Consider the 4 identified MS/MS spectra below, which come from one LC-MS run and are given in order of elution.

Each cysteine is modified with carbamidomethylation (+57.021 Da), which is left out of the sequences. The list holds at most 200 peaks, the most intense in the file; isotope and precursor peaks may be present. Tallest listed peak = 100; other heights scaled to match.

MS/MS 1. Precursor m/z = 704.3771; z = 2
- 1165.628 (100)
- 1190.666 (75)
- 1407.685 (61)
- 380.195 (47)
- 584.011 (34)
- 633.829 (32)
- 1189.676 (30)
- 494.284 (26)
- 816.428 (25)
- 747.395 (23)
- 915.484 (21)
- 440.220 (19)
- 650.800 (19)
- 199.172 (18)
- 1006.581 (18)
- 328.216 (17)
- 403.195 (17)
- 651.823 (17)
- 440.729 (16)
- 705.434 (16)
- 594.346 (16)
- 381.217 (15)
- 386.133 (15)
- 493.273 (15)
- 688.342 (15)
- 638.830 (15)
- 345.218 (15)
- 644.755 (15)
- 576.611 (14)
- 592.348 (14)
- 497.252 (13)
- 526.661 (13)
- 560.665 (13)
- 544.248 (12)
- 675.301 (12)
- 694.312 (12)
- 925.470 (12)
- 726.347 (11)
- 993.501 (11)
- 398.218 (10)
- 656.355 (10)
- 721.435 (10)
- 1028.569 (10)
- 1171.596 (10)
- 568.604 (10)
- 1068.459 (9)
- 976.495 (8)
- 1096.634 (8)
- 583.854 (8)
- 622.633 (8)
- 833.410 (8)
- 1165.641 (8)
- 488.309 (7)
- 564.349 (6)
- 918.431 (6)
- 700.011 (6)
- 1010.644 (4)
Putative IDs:
1. IEHLVQDVEGLR (strong, 90%)
Mods: none
Chemical formula: C61H102N18O20
Matched intensity: 26%
Bond coverage: 5 of 11
Assignments: y10 = 1165.63; b3 = 380.20; y7 = 816.43; y8 = 915.48; b4 = 493.27; y11-H2O++ = 638.83; y3 = 345.22; b5 = 592.35; y9 = 1028.57; a5 = 564.35

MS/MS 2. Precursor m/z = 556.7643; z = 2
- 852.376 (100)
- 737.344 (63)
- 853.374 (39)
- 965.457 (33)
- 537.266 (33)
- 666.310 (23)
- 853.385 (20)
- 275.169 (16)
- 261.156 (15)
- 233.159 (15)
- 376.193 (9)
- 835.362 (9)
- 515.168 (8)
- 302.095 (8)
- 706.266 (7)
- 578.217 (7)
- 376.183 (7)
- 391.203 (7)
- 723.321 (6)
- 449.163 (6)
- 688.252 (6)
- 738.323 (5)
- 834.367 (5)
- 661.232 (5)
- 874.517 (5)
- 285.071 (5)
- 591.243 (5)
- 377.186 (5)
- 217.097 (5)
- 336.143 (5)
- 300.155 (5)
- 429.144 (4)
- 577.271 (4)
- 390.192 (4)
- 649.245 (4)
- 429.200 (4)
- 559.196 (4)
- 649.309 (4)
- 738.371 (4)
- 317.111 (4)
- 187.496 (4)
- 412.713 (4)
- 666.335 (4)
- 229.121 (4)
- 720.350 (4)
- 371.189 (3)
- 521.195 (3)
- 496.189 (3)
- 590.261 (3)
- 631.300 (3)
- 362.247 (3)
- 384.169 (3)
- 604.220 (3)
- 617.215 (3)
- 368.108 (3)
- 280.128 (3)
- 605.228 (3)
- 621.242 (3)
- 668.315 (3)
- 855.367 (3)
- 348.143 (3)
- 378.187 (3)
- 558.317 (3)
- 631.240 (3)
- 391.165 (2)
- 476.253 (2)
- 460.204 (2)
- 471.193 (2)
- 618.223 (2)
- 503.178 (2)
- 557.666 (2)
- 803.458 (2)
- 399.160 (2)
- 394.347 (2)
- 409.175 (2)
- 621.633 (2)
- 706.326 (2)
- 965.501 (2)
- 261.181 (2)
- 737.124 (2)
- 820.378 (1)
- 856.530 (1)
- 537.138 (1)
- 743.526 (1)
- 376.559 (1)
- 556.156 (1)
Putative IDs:
1. FLDAEFDAGK (very strong, 99%)
Mods: none
Chemical formula: C51H73N11O17
Matched intensity: 62%
Bond coverage: 7 of 9
Assignments: y8 = 852.38; y7 = 737.34; y8 13C = 853.37; y9 = 965.46; y5 = 537.27; y6 = 666.31; y8 13C = 853.39; y3 = 275.17; b2 = 261.16; a2 = 233.16; y8-NH3 = 835.36; b3 = 376.18; b6 = 723.32; y8-H2O = 834.37; LDA internal = 300.16; y4 = 390.19

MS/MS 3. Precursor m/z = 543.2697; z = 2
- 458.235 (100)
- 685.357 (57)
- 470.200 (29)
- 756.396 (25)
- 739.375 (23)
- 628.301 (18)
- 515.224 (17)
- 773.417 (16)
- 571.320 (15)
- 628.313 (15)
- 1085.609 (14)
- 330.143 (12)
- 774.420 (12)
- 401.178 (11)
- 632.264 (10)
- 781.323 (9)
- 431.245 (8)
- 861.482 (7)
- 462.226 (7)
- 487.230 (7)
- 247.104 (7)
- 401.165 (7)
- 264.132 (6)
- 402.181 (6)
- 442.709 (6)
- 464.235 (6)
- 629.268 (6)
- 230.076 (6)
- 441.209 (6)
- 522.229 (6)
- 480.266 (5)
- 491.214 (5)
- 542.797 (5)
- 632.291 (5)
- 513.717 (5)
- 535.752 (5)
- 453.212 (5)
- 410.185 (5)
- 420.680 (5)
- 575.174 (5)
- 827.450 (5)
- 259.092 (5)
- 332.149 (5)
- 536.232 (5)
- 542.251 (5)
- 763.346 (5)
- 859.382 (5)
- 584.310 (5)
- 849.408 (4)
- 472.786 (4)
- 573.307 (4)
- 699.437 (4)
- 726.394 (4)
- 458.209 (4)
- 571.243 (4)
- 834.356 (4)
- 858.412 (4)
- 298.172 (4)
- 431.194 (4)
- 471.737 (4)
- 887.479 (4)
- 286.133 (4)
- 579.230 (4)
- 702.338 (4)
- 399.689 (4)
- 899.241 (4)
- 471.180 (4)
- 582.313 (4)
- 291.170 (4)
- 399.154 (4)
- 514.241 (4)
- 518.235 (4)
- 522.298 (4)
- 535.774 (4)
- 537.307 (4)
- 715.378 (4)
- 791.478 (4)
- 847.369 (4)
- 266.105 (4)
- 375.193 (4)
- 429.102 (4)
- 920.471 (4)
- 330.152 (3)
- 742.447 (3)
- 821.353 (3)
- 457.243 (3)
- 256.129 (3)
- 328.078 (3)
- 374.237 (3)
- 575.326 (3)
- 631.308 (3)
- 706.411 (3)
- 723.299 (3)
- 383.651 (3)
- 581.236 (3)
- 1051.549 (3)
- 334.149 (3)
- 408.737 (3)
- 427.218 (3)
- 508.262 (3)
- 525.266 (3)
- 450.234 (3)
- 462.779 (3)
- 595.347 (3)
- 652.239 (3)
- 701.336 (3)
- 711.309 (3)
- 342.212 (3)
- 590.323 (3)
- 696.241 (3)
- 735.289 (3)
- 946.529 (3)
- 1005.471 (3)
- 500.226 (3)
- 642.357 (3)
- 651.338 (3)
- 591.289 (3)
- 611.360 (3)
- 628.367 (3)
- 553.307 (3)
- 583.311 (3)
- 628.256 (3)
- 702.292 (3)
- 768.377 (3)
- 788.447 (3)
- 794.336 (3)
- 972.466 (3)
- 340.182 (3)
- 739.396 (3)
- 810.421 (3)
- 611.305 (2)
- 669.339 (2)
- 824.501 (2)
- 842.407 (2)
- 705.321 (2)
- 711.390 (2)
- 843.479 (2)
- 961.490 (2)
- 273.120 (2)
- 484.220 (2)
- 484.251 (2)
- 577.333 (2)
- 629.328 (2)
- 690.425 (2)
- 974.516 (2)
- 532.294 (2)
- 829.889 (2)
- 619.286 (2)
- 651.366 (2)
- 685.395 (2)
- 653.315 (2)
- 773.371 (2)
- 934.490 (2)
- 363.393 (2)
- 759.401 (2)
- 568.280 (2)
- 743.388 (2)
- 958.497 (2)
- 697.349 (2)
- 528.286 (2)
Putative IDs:
1. [Gln->pyro-Glu]-QFAANLPADR (very strong, 99%)
Mods: cyclisation to pyroglutamate on the N-terminus
Chemical formula: C48H72N14O15
Matched intensity: 34%
Bond coverage: 6 of 9
Assignments: y4 = 458.24; y6 = 685.36; y7 = 756.40; y7-NH3 = 739.38; b5 = 515.22; y5 = 571.32; b6 = 628.31; b3 = 330.14; b4 = 401.18; a5 = 487.23; b4 13C = 402.18; y4-NH3 = 441.21; y8 = 827.45; y5-H2O = 553.31; y8-NH3 = 810.42; y2-NH3 = 273.12; y9 = 974.52

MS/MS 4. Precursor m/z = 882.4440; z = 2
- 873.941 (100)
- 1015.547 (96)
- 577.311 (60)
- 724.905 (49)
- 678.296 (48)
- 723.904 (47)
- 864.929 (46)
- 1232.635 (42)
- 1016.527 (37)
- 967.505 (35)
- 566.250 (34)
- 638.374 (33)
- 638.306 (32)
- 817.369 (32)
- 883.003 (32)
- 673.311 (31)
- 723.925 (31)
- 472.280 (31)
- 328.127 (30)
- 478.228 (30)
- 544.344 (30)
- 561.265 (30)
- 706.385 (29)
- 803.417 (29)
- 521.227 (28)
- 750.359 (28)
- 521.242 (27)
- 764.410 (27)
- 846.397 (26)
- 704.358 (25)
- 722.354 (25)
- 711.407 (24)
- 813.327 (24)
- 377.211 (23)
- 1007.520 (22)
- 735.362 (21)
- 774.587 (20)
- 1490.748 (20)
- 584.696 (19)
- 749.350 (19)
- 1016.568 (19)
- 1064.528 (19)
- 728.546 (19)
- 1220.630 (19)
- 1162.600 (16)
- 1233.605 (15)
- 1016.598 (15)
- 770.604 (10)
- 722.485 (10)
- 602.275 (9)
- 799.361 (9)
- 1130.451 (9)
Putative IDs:
1. VEQTSGFPTLDVSLDR (strong, 90%)
Mods: none
Chemical formula: C76H122N20O28
Matched intensity: 19%
Bond coverage: 4 of 15
Assignments: p-NH3++ = 873.94; y9 = 1015.55; b8 = 846.40; y6 = 704.36; b7 = 749.35; y10 = 1162.60; b6 = 602.28

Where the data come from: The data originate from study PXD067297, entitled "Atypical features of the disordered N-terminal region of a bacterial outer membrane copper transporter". The sample was obtained from Caulobacter vibrioides NA1000. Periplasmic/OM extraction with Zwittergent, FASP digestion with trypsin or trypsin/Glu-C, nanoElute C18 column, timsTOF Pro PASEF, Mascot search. Sample details: strain: NA1000; medium: PYE. The enzyme used for digestion was trypsin. The instrument in this experiment was timsTOF Pro.